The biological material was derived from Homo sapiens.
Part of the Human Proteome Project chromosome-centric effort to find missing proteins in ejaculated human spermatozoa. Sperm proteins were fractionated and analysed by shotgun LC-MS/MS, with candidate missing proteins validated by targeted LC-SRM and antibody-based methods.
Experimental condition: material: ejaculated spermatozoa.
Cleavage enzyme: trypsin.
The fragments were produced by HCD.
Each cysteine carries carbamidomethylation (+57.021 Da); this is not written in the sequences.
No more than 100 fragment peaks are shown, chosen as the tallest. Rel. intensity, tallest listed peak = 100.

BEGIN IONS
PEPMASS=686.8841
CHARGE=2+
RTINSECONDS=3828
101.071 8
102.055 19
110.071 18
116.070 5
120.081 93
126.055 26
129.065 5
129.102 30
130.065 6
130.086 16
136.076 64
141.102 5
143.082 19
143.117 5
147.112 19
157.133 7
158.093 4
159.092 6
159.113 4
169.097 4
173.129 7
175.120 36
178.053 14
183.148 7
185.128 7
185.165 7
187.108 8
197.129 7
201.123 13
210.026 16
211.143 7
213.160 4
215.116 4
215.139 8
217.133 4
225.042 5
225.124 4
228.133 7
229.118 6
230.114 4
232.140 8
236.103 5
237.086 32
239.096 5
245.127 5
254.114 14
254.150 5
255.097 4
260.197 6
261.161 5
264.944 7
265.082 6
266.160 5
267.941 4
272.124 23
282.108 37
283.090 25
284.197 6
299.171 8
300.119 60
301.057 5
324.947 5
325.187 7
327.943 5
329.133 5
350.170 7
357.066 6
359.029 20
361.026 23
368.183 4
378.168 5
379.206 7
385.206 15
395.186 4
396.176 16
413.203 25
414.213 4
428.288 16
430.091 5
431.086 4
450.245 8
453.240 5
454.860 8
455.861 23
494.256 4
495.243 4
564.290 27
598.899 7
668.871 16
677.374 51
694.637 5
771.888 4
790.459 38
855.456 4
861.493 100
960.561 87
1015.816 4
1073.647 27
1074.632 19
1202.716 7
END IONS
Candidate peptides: {"(ac)-QEIVALLNAFGR": "firm, 99%"}
Molecular formula: C62H101N17O18 | Theoretical neutral mass: 1371.7510 Da | Precursor error: +1.9 ppm | Bonds covered: 10 of 11 | From protein: ERO1-like protein beta (ERO1B, Q86YB8)
Matched peaks:
861.493,y8
120.081,immonium F
960.561,y9
300.119,b2
677.374,y6
790.459,y7
282.108,b2-H2O
175.120,y1
564.290,y5
1073.647,y10
283.090,b2-NH3
413.203,b3
272.124,a2
143.082,a1
102.055,immonium E
396.176,b3-NH3
385.206,a3
450.245,y4
232.140,y2
299.171,int(LNA)
101.071,immonium Q
379.206,y3
185.128,int(AL)
228.133,int(LN)
185.165,int(IV-CO)
157.133,int(AL-CO)
284.197,int(IVA)
213.160,int(IV)
215.116,y2-NH3
494.256,b4-H2O
158.093,y1-NH3
495.243,b4-NH3